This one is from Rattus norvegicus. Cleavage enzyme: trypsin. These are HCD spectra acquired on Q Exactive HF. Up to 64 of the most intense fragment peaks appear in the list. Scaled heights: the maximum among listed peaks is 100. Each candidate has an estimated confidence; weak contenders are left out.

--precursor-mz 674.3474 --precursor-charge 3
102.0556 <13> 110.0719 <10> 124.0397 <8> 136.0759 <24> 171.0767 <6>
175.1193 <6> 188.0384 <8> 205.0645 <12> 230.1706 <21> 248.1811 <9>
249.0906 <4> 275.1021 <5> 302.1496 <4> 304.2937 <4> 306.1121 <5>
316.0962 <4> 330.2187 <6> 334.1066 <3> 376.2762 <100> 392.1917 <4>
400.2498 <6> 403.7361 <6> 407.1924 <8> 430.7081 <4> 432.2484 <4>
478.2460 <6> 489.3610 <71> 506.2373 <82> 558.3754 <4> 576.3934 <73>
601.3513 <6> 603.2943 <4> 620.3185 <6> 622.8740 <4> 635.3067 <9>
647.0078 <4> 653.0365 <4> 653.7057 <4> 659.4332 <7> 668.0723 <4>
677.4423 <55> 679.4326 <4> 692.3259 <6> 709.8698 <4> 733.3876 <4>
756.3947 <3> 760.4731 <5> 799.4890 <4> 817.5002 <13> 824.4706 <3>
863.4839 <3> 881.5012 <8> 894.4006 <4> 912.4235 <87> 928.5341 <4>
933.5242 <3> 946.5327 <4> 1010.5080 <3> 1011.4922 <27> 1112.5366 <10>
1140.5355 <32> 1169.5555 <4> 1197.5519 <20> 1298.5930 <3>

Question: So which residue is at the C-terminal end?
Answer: Residue: lysine (K).

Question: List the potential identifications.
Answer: [Acetyl]-SYGRPPPDVEGM[Oxidation]TSLK[TMT6plex] (prob. 99%)

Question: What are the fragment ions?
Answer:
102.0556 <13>[a1] 110.0719 <10>[n/a] 124.0397 <8>[n/a] 136.0759 <24>[imm. Y] 171.0767 <6>[n/a]
175.1193 <6>[n/a] 188.0384 <8>[n/a] 205.0645 <12>[internal GM[Oxidation]] 230.1706 <21>[whole tag] 248.1811 <9>[n/a]
249.0906 <4>[internal M[Oxidation]T] 275.1021 <5>[b2-H2O] 302.1496 <4>[b5++] 304.2937 <4>[n/a] 306.1121 <5>[internal GM[Oxidation]T]
316.0962 <4>[internal EGM[Oxidation]-H2O] 330.2187 <6>[y4-H2O++] 334.1066 <3>[internal EGM[Oxidation]] 376.2762 <100>[y1] 392.1917 <4>[n/a]
400.2498 <6>[n/a] 403.7361 <6>[y5-H2O++] 407.1924 <8>[internal PPPD] 430.7081 <4>[n/a] 432.2484 <4>[y6-H2O++]
478.2460 <6>[a4] 489.3610 <71>[y2] 506.2373 <82>[b4] 558.3754 <4>[n/a] 576.3934 <73>[y3]
601.3513 <6>[n/a] 603.2943 <4>[b5] 620.3185 <6>[n/a] 622.8740 <4>[n/a] 635.3067 <9>[internal PPPDVE]
647.0078 <4>[n/a] 653.0365 <4>[n/a] 653.7057 <4>[n/a] 659.4332 <7>[y4-H2O] 668.0723 <4>[n/a]
677.4423 <55>[y4] 679.4326 <4>[n/a] 692.3259 <6>[n/a] 709.8698 <4>[y11++] 733.3876 <4>[n/a]
756.3947 <3>[n/a] 760.4731 <5>[n/a] 799.4890 <4>[n/a] 817.5002 <13>[y6-CH4SO] 824.4706 <3>[y5]
863.4839 <3>[y6-H2O] 881.5012 <8>[y6] 894.4006 <4>[n/a] 912.4235 <87>[b8] 928.5341 <4>[n/a]
933.5242 <3>[n/a] 946.5327 <4>[n/a] 1010.5080 <3>[n/a] 1011.4922 <27>[b9] 1112.5366 <10>[a10]
1140.5355 <32>[b10] 1169.5555 <4>[a11] 1197.5519 <20>[b11] 1298.5930 <3>[n/a]

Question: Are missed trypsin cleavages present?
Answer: There are none.

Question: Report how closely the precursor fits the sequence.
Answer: Calculated m/z 674.3452 implies an error of +3.2 ppm.